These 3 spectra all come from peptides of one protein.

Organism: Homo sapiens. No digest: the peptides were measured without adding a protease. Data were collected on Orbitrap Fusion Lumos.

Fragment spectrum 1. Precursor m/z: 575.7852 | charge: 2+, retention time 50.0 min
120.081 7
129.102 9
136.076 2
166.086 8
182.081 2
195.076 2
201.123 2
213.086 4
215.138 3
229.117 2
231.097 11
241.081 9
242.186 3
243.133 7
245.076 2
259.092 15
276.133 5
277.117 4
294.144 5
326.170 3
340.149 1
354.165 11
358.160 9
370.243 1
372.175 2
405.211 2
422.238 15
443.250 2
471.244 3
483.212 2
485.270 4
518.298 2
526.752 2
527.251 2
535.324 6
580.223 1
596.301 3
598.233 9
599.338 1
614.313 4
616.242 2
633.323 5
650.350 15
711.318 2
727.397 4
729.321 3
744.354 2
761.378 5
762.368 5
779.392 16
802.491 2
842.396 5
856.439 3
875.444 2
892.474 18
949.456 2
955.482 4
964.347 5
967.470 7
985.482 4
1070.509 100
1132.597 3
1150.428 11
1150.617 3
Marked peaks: 166.086 y_1 +F; 294.144 y_2 +Q; 422.238 y_3 +K; 535.324 y_4 +I; 650.350 y_5 +D; 779.392 y_6 +E; 892.474 y_7 +L; 259.092 b_2 +EE; 372.175 b_3 +L; 616.242 b_5 +ED; 729.321 b_6 +I; 985.482 b_8 +KQ; 276.133 y_2-H2O; 277.117 y_2-NH3; 405.211 y_3-NH3; 518.298 y_4-NH3; 633.323 y_5-NH3; 761.378 y_6-H2O; 762.368 y_6-NH3; 875.444 y_7-NH3; 241.081 b_2-H2O; 354.165 b_3-H2O; 483.212 b_4-H2O; 598.233 b_5-H2O; 711.318 b_6-H2O; 967.470 b_8-H2O; 231.097 a_2; 201.123 int. DI-CO; 215.138 int. EL-CO; 229.117 int. DI; 242.186 int. IK; 243.133 int. EL; 245.076 int. ED; 340.149 int. LED-H2O; 358.160 int. LED; 370.243 int. IKQ; 471.244 int. LEDI; 485.270 int. DIKQ; 120.081 imm. F
Matches:
1. EELEDIKQF [very strong]

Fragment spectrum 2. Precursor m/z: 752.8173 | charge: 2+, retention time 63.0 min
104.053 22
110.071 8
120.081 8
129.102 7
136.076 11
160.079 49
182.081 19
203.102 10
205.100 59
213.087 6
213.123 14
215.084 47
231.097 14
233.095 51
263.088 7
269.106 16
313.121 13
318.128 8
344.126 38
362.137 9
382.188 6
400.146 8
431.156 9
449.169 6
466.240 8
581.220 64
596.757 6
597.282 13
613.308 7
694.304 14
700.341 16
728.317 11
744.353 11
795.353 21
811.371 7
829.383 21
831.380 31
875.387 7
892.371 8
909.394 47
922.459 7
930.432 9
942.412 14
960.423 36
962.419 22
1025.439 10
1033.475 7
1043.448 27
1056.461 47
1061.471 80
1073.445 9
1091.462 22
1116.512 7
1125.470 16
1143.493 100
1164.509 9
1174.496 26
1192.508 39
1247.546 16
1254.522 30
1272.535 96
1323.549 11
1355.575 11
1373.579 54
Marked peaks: 182.081 y_1 +Y; 313.121 y_2 +M; 581.220 y_4 +HM; 694.304 y_5 +L; 795.353 y_6 +T; 909.394 y_7 +N; 1056.461 y_8 +F; 1143.493 y_9 +S; 1272.535 y_10 +E; 1373.579 y_11 +T; 233.095 b_2 +MT; 362.137 b_3 +E; 449.169 b_4 +S; 1061.471 b_9; 1192.508 b_10 +M; 596.757 b_10++; 1323.549 b_11 +M; 892.371 y_7-NH3; 1254.522 y_10-H2O; 1355.575 y_11-H2O; 215.084 b_2-H2O; 344.126 b_3-H2O; 431.156 b_4-H2O; 1174.496 b_10-H2O; 205.100 a_2; 1033.475 a_9; 1164.509 a_10; 203.102 int. TE-CO; 213.087 int. TE-H2O; 231.097 int. TE; 263.088 int. MM; 269.106 int. HM; 318.128 int. TES; 382.188 int. LHM; 400.146 int. HMM; 466.240 int. NTLH; 104.053 imm. M; 110.071 imm. H; 120.081 imm. F; 136.076 imm. Y
Matches:
1. MTESFNTLHMMY [very strong]

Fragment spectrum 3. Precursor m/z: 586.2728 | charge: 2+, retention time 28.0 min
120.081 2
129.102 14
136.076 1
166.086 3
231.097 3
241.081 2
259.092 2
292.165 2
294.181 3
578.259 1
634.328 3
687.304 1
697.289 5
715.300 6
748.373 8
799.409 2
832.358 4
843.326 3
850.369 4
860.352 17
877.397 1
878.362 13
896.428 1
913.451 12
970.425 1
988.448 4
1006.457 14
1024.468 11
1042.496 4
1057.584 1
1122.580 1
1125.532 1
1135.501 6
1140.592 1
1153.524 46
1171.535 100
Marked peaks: 166.086 y_1 +F; 294.181 y_2 +K; 799.409 y_6; 913.451 y_7 +N; 1042.496 y_8 +E; 259.092 b_2 +EE; 715.300 b_6; 878.362 b_7 +Y; 1006.457 b_8 +K; 896.428 y_7-NH3; 241.081 b_2-H2O; 697.289 b_6-H2O; 860.352 b_7-H2O; 988.448 b_8-H2O; 231.097 a_2; 687.304 a_6; 850.369 a_7; 1171.535 p; 120.081 imm. F; 136.076 imm. Y
Matches:
1. EENGREYKF [very strong]

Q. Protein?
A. Ubiquitin carboxyl-terminal hydrolase 34 (USP34, Q70CQ2).